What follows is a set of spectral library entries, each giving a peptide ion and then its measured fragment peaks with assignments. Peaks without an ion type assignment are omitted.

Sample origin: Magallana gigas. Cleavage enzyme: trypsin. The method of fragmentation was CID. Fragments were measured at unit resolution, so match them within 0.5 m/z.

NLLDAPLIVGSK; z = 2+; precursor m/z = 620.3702
200.17 (9) = a2+
228.14 (18) = b2+
323.30 (7) = b3-H2O+
341.35 (36) = b3+
456.22 (10) = b4+
527.25 (14) = b5+
611.34 (42) = parent-H2O++
713.54 (32) = y7+
784.54 (21) = y8+
850.48 (7) = b8+
899.52 (100) = y9+
949.44 (7) = b9+
1012.60 (77) = y10+
How sure: firm

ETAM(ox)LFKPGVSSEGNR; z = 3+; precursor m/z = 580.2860
346.34 (16) = y3+
431.18 (17) = y12+++ or b4-H2O+
451.88 (35) = y9++
475.35 (16) = y4+
503.83 (20) = y14+++
515.91 (93) = y10++
544.31 (20) = b5-H2O+ or y5-H2O+
562.52 (100) = y5+ or b5+
589.53 (29) = y11++ or b11++
646.07 (52) = y12++
649.37 (30) = y6+
650.35 (7) = y6+ isotope
719.47 (12) = y13++
755.12 (14) = y14++
902.51 (12) = y9+
How sure: firm